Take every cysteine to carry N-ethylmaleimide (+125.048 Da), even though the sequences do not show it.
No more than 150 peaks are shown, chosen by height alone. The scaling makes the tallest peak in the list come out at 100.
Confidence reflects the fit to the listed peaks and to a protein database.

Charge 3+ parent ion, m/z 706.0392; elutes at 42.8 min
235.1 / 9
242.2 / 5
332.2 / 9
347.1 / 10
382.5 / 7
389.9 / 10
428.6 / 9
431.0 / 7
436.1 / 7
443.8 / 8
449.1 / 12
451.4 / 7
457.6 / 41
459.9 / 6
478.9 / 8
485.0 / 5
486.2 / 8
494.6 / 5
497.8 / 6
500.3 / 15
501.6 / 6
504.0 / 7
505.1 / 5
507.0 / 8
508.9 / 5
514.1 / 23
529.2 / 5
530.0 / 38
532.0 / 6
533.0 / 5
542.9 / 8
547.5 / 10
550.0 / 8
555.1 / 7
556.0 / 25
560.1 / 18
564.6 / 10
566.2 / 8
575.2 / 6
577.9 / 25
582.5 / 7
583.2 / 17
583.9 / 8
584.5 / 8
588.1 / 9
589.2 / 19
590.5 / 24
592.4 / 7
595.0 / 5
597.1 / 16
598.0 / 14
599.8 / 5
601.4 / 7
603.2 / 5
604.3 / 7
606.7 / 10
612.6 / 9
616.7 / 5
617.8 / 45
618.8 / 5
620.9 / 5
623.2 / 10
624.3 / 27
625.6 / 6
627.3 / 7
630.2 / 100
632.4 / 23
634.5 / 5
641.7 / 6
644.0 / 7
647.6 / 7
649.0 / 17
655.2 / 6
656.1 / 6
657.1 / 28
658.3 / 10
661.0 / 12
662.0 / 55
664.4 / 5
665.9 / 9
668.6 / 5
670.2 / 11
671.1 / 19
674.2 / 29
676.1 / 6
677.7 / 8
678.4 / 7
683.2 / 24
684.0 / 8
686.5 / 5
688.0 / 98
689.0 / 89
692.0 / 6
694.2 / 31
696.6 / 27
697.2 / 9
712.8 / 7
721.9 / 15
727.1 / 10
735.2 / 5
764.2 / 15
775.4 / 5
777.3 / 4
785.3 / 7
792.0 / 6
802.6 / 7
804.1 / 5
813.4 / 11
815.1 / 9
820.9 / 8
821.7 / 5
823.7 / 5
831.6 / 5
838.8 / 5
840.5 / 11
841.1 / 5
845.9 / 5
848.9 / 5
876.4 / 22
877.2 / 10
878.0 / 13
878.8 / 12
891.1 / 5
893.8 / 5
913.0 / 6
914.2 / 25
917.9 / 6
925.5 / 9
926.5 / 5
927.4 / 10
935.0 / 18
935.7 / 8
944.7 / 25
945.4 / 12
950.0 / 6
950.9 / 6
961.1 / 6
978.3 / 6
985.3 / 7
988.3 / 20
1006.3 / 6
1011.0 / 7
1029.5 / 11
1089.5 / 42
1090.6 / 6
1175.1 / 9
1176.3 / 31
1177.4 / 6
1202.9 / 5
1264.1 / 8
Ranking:
* NLHANLNHLTWQAQQVTK, secure, 99%
Modified residues: none
Elemental formula: C93H146N30O27
Explained intensity: 23%
Observed mass: 2115.096 Da
Order taken from the database: N1-L2, H3-A4, W11-Q12, T17-K18
Ions assigned: [(332.2, "b6^2"), (347.1, "y3"), (436.1, "b4"), (457.6, "b8^2"), (514.1, "b9^2"), (550.0, "b5"), (564.6, "b10^2"), (603.2, "y5"), (630.2, "y16^3"), (670.2, "y11^2"), (674.2, "y6"), (721.9, "b12^2"), (727.1, "y12^2"), (777.3, "b7"), (876.4, "y15^2 or b15-18^2"), (914.2, "b8"), (935.0, "b16^2"), (944.7, "y16^2"), (988.3, "y8"), (1089.5, "y9"), (1090.6, "y9 13C")]

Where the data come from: Proteolysis was carried out with trypsin. Fragmentation: CID; instrument: Orbitrap Fusion Lumos. Fragment masses are of low resolution, good to about 0.5 m/z.